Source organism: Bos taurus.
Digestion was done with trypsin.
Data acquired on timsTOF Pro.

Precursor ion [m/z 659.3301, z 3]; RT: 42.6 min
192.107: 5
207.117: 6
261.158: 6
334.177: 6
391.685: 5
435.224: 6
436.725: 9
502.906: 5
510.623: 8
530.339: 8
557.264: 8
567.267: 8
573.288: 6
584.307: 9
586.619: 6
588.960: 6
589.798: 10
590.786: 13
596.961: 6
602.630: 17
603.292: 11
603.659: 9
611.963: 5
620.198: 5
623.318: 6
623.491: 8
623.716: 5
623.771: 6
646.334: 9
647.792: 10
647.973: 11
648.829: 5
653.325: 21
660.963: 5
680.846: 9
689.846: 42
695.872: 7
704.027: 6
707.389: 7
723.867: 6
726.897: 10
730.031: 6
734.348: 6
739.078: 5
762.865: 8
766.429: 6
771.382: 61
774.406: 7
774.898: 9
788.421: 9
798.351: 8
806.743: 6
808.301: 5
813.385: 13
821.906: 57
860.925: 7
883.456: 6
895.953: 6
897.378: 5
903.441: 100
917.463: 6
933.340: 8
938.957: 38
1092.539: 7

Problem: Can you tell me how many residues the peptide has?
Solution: The peptide is 16 residues long.

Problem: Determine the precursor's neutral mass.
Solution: 1974.968 Da, calculated as (m/z − 1.00728) × 3.

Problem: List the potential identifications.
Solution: VAYTYSINFEEEKNIR
Estimated probability: 0.99

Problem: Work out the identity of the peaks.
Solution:
mz,ion
530.339,y4
788.421,y6
917.463,y7
589.798,y9(2+)
646.334,y10(2+)
689.846,y11(2+)
771.382,y12(2+)
821.906,y13(2+)
903.441,y14(2+)
602.630,y14(3+)
938.957,y15(2+)
334.177,b3
435.224,b4
680.846,y11-18(2+)
762.865,y12-17(2+)
813.385,y13-17(2+)
653.325,parent-18(3+)